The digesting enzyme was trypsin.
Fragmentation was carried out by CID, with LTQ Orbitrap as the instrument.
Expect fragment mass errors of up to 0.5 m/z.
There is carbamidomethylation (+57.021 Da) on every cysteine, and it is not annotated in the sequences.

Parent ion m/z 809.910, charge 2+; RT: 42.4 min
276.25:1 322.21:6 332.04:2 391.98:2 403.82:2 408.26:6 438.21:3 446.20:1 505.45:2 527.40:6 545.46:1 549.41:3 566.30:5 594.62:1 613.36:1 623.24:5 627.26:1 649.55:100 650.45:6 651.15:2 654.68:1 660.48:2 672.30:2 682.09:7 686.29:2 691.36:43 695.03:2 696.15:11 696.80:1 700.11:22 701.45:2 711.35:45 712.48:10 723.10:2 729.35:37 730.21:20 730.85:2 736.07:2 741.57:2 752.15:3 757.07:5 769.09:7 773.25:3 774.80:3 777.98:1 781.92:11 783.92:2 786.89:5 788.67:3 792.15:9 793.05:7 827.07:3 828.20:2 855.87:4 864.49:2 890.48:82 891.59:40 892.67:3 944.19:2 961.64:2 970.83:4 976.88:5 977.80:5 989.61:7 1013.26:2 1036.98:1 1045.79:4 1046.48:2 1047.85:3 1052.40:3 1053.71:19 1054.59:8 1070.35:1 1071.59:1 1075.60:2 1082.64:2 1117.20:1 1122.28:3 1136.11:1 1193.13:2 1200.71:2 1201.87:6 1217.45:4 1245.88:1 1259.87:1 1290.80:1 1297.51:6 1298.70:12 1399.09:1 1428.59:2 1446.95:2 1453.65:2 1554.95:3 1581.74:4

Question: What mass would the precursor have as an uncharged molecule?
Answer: From (m/z − 1.00728) × 2 we get 1617.805 Da.

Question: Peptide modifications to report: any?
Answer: No.

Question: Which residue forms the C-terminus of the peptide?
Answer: R (arginine).

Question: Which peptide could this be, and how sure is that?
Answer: GYTPFYPPFFLNR
Match confidence: firm
Close rivals: none found

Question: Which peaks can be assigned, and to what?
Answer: b3+ 322.21, y8++ 527.40, y4+ 549.41, b5+ 566.30, y10++ 649.55, y5+ 696.15, y11++ 700.11, b6-H2O+ 711.35, b6-H2O+ iso1 712.48, b6+ 729.35, b6+ iso1 730.21, y7+ 890.48, y7+ iso1 891.59, b9-H2O+ 1052.40, y8+ 1053.71, y8+ iso1 1054.59, y9+ 1200.71, b10+ 1217.45

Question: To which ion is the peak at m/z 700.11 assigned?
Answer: That's y11++ at m/z 700.11, in other words the last 11 residues (TPFYPPFFLNR), charge 2+.

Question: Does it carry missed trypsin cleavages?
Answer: No.

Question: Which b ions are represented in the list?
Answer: b3, b5, b6 and b10.

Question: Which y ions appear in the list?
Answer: y4, y5, y7, y8, y9, y10 and y11.